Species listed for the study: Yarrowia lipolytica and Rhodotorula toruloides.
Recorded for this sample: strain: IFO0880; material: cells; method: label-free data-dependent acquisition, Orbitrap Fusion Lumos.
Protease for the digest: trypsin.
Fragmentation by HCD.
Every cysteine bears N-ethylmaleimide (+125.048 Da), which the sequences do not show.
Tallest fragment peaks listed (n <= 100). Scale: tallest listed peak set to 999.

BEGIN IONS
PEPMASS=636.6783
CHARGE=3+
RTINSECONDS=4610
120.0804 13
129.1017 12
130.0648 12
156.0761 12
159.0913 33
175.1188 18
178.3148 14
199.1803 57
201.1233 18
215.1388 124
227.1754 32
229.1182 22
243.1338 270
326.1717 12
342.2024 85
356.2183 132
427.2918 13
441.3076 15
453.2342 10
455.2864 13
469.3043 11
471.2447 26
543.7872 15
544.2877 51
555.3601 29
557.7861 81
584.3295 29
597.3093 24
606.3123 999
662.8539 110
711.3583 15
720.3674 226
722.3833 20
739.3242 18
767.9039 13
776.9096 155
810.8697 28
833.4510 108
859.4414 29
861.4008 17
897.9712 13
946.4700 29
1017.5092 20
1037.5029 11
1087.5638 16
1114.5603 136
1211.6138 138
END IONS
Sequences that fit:
1) LEIIDLPPASHSAFLER | tentative
2) LELIDLPPASHSAFLER | tentative
Neutral mass: 1907.013 Da
Fragment ions (top candidate): 120.0804 [imm F], 175.1188 [y1], 199.1803 [II-28 internal], 201.1233 [ID-28 internal], 215.1388 [a2], 227.1754 [II internal], 229.1182 [ID internal], 243.1338 [b2], 326.1717 [DLP internal], 342.2024 [IID internal], 356.2183 [b3], 441.3076 [a4], 455.2864 [IIDL internal], 469.3043 [b4], 471.2447 [EIID internal], 557.7861 [y10^2], 584.3295 [b5], 597.3093 [y11-18^2], 606.3123 [y11^2], 662.8539 [y12^2], 711.3583 [y13-18^2], 720.3674 [y13^2], 722.3833 [y6], 767.9039 [y14-18^2], 776.9096 [y14^2], 833.4510 [y15^2], 859.4414 [y7], 897.9712 [y16^2], 946.4700 [y8], 1017.5092 [y9], 1114.5603 [y10], 1211.6138 [y11]